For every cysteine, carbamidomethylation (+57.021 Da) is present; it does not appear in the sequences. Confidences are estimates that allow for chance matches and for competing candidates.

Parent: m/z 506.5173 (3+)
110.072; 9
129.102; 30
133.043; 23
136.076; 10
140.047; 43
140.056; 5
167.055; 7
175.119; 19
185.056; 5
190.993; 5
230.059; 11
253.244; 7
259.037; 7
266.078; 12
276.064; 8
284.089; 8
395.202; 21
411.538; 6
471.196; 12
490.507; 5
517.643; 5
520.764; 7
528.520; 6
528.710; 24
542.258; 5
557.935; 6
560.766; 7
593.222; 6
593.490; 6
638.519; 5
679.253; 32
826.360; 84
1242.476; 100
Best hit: CDGEDDCRDGYR
Match probability: 0.99
Elemental formula: C56H84N20O26S2 | Share of listed intensity explained: 61% | Species: Nematostella vectensis | Neutral mass: 1516.530 Da | Order taken from the database: G3-E4, C7-D9, G10-Y11
Peak assignments:
m/z 133.043: a1
m/z 136.076: immonium Y
m/z 175.119: y1
m/z 276.064: b2
m/z 395.202: y3
m/z 471.196: y7(2+)
m/z 528.710: y8(2+)
m/z 679.253: y11(2+)
m/z 826.360: y6
m/z 1242.476: y10

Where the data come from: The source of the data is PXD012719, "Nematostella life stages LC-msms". organism=Nematostella vectensis. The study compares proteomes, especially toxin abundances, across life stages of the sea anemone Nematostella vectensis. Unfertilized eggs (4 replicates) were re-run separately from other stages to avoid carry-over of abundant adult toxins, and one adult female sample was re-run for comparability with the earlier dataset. The digestion used trypsin. Spectrometer: Q Exactive. Processing: isotope clusters collapsed and converted to charge 1; other peaks left as measured.